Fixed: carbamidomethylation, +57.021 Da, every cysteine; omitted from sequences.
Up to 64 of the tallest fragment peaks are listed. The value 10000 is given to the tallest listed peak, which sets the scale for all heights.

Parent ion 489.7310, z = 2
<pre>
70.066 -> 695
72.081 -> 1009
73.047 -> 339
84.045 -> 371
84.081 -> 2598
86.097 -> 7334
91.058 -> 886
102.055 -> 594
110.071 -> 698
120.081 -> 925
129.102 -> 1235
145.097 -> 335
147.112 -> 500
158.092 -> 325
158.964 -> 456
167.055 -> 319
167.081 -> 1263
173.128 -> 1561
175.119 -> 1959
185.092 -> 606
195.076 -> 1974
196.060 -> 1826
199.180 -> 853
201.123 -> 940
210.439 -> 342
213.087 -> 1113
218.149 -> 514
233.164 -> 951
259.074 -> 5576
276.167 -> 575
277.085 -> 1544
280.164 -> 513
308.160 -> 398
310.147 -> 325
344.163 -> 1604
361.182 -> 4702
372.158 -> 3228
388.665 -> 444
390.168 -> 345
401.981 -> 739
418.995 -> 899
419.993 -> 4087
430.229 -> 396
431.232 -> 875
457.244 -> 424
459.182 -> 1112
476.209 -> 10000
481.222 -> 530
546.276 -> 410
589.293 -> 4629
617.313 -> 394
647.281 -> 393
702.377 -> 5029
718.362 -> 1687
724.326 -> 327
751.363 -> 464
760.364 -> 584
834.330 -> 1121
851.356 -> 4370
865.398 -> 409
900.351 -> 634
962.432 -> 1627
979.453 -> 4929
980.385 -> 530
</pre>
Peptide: EM(ox)LIN(deam)GER (99%)
Modified residues: oxidation on M2 and deamidation on N5
Monoisotopic mass: 977.4488 Da
Cleavages seen: 5 of 7
Protein: DUF1616 domain-containing protein (NCAV_0610, A0A2K5AQ73)
Location: 158-165
Measured neutral mass: 977.447 Da
What each peak is: 175.119 = y1; 361.182 = y3; 476.209 = y4; 589.293 = y5; 702.377 = y6; 277.085 = b2; 390.168 = b3; 158.092 = y1-NH3; 459.182 = y4-NH3; 213.087 = b2-CH4SO; 259.074 = b2-H2O; 372.158 = b3-H2O; 102.055 = a1; 481.222 = p-NH3^2; 84.045 = immonium E-H2O; 86.097 = immonium L/I

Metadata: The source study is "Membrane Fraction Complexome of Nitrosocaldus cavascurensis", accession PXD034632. Material from Candidatus Nitrosocaldus cavascurensis was analysed. Proteins were digested with trypsin. The instrument in this experiment was Q Exactive HF. Fragment peaks have been charge-reduced to 1+ wherever their charge could be determined.